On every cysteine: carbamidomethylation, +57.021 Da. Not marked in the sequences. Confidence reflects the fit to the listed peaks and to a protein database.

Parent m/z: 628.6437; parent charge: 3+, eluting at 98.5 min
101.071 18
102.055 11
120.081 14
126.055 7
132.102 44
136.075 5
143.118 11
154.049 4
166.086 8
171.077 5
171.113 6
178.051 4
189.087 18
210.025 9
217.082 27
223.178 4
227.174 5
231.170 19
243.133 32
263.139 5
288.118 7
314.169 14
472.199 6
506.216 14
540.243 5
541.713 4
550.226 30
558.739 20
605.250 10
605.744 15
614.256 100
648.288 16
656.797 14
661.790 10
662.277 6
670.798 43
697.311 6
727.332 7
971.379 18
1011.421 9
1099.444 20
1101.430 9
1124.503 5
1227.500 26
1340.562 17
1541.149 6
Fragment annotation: {"132.102": "y_1", "231.170": "y_2", "217.082": "b_2", "288.118": "b_3", "971.379": "b_9", "1099.444": "b_10", "550.226": "b_10²⁺", "1227.500": "b_11", "614.256": "b_11²⁺", "670.798": "b_12²⁺", "727.332": "b_13²⁺", "541.713": "b_10-NH3²⁺", "605.250": "b_11-H2O²⁺", "605.744": "b_11-NH3²⁺", "661.790": "b_12-H2O²⁺", "189.087": "a_2", "143.118": "internal-AV-CO", "171.113": "internal-AV", "227.174": "internal-IL", "243.133": "internal-LE", "314.169": "internal-LEA", "101.071": "immonium Q", "102.055": "immonium E"}
Peptide: SEADASHCIQQILEAVL
Estimated confidence: 0.99
Mods: only the fixed ones | Theoretical neutral mass: 1882.9095 Da | Precursor error: -0.1 ppm | Backbone bonds with an ion: 9 of 16 | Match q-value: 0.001

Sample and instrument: Species of origin: Homo sapiens. Conditions of this sample: material: prefrontal cortex, sarkosyl-insoluble filament extract; clinical group: FTLD-TDP type C; extract: sarkosyl-insoluble, chymotrypsin digest; fraction: 1. Digestion of the proteins employed chymotrypsin. Mass spectrometer Q Exactive Plus, fragmentation HCD.